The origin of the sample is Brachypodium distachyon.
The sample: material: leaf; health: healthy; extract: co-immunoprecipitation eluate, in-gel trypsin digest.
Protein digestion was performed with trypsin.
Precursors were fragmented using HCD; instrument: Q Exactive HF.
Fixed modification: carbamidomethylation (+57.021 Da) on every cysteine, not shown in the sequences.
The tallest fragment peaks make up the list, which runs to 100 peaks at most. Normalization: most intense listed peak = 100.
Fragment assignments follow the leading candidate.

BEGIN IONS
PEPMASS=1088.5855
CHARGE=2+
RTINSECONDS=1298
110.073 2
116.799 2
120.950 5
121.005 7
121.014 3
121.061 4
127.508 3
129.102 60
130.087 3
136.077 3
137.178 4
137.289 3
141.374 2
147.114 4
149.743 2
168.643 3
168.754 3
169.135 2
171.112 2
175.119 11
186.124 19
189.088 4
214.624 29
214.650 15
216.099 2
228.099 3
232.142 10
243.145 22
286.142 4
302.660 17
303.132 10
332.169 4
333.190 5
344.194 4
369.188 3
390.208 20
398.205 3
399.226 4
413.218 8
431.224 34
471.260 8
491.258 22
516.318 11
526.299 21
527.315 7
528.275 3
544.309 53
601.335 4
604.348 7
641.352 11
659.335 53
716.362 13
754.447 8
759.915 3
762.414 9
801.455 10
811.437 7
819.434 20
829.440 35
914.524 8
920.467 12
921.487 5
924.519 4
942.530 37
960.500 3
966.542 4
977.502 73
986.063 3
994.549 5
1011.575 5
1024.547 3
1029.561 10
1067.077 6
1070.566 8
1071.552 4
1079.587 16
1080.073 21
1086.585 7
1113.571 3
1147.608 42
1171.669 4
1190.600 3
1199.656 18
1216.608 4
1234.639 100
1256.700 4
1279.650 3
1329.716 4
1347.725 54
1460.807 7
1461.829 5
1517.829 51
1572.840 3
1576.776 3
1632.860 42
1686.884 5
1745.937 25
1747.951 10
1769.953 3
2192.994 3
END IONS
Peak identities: {"y1": 175.119, "y2": 232.142, "y3": 333.190, "y4": 390.208, "y5": 491.258, "y6": 604.348, "y8": 762.414, "y9": 819.434, "y10": 920.467, "y11": 977.502, "y13": 1147.608, "y14": 1234.639, "y15": 1347.725, "y16": 1460.807, "y17": 1517.829, "y18": 1632.860, "y19": 1745.937, "y22^2+": 994.549, "b2": 189.088, "b4": 303.132, "b5": 431.224, "b6": 544.309, "b7": 659.335, "b8": 716.362, "b9": 829.440, "b10": 942.530, "b11": 1029.561, "b12": 1086.585, "b13": 1199.656, "b14": 1256.700, "b18": 1572.840, "y14-H2O": 1216.608, "y15-H2O": 1329.716, "b3-H2O": 228.099, "b5-H2O": 413.218, "b6-H2O": 526.299, "b9-H2O": 811.437, "b10-H2O": 924.519, "b20-NH3": 1769.953, "a6": 516.318, "a13": 1171.669, "p-H2O^2+": 1079.587, "p-NH3^2+": 1080.073, "int. GL": 171.112, "int. GK": 186.124, "int. TGG": 216.099, "int. GGK": 243.145, "int. IDG": 286.142, "int. TGGK": 344.194, "int. IDGL": 399.226}
First choice: STGGKIDGLISGIGTGGTITGTGR [secure, 99%]
Modified residues: none
Chemical formula: C90H158N28O34
Share of listed intensity explained: 75%
Bond coverage: 20 of 23
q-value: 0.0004
Organism: Brachypodium distachyon
Measured neutral mass: 2175.156 Da
Stretches of unproven order: S1-T2, G17-T18